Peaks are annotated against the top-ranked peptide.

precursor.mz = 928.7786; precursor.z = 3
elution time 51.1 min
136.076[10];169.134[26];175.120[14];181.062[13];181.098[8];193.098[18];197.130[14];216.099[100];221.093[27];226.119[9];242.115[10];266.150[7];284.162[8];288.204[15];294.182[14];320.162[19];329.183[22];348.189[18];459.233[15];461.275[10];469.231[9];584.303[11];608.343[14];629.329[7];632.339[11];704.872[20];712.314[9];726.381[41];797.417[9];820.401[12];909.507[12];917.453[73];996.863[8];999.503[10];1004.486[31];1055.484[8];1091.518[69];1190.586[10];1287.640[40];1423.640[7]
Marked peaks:
  175.120 y_1 +R
  288.204 y_2 +L
  632.339 y_5 +SQE
  820.401 y_7 +GM
  917.453 y_8 +P
  459.233 y_8++
  1004.486 y_9 +S
  1091.518 y_10 +S
  1190.586 y_11 +V
  1287.640 y_12 +P
  216.099 b_2 +SQ
  329.183 b_3 +L
  169.134 internal-PV-CO
  197.130 internal-PV
  242.115 internal-SPG
  266.150 internal-PVS-H2O
  284.162 internal-PVS
  469.231 internal-PT[+27.9949]LE
  712.314 internal-PT[+27.9949]LEQD
Candidates, best first: {"SQLPT[+27.9949]LEQDGGTQNPVSSPGMSQELR": "30%", "SQLPTLEQDGGT[+27.9949]QNPVSSPGMSQELR": "5%", "other": "65%"}
The site of the modification is ambiguous.
Precursor neutral mass: 2783.314 Da

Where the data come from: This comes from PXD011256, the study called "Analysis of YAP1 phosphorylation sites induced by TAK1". The analysed material came from Homo sapiens. Sample details: strain: HEK293T; material: cells; genotype: Flag-YAP with HA-TAK1 kinase-dead overexpression; extract: anti-Flag immunoprecipitate (YAP). Proteins were cut into peptides with trypsin. MS2 spectra: HCD, acquired on LTQ Orbitrap Elite.